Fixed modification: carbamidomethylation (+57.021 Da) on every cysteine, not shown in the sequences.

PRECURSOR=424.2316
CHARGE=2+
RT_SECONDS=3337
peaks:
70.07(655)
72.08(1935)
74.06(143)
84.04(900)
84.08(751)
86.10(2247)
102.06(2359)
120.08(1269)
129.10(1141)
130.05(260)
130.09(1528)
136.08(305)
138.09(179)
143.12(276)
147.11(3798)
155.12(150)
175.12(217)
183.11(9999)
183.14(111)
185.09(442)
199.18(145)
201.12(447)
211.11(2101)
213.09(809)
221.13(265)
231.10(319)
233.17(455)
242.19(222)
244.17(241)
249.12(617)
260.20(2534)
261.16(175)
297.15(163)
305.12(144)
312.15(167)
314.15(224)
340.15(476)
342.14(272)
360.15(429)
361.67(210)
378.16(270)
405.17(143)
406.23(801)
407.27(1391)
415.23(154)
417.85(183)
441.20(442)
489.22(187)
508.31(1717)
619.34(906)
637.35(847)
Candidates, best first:
#1 [-17.0265]-QVETFLK (prob. 0.99)
Chemical formula: C40H62N8O12
Calculated mass: 846.4487 Da
Precursor mass error: -0.1 ppm
Intensity explained: 88%
Bond coverage: 5 of 6
From protein: Enolase-phosphatase E1 (PSYICH_LOCUS10819, A0A9P0GIT0)
Position in protein: 43-49
Organism: Psylliodes chrysocephalus
Interpreted peaks: 72.08 [imm V], 74.06 [imm T], 84.04 [a1], 84.08 [imm K-NH3], 86.10 [imm L/I], 102.06 [imm E], 120.08 [imm F], 129.10 [y1-H2O], 130.09 [y1-NH3], 147.11 [y1], 183.11 [a2], 211.11 [b2], 213.09 [ET-H2O internal], 221.13 [TF-CO internal], 231.10 [ET internal], 233.17 [FL-CO internal], 242.19 [y2-H2O], 249.12 [TF internal], 260.20 [y2], 261.16 [FL internal], 312.15 [a3], 340.15 [b3], 360.15 [ETF-H2O internal], 378.16 [ETF internal], 407.27 [y3], 415.23 [p-H2O²⁺], 441.20 [b4], 508.31 [y4], 619.34 [y5-H2O], 637.35 [y5]

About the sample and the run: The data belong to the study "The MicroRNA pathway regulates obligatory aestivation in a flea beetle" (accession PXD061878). The sample was taken from Psylliodes chrysocephalus. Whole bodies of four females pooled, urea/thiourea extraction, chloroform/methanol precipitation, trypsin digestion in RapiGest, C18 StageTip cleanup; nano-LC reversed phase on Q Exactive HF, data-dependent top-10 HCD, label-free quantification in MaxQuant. Recorded for this sample: material: whole body, adult females (pool of 4). Digest: trypsin. MS2 fragmentation method: HCD.